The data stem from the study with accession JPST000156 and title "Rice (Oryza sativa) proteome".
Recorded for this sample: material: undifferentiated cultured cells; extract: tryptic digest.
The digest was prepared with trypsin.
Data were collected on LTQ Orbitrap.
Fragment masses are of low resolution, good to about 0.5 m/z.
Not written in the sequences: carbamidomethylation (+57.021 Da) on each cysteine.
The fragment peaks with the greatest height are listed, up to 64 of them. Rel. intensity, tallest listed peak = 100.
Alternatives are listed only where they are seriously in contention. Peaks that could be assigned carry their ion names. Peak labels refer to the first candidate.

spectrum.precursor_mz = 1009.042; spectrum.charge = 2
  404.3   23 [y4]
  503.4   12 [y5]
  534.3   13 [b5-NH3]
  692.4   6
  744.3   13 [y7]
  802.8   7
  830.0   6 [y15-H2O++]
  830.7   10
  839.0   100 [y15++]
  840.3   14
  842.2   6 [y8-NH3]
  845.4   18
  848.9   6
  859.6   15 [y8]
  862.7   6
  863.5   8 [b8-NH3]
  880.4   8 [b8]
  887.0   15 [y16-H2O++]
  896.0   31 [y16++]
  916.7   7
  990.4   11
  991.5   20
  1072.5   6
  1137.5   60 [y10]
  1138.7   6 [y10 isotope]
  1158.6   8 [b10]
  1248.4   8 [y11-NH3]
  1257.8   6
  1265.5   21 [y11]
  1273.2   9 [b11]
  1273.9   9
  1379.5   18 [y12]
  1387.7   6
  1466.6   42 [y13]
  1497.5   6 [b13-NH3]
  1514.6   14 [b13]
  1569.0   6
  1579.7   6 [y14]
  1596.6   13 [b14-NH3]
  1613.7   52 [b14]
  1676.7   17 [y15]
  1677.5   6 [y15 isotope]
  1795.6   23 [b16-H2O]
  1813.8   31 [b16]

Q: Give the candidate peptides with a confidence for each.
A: LLNPISNQMFDQIVSIGK
Est. probability: 99%

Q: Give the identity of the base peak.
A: The m/z 839.0 peak is y15++, meaning the last 15 residues (PISNQMFDQIVSIGK), charge 2+.

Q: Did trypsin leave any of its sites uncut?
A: No, none.

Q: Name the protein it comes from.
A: RNA helicase (OsJ_05035, B9F1R2), residues 235 to 252 (not unique: other genes encoding it, 1).

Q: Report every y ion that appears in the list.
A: y4, y5, y7, y8, y10, y11, y12, y13, y14, y15 and y16.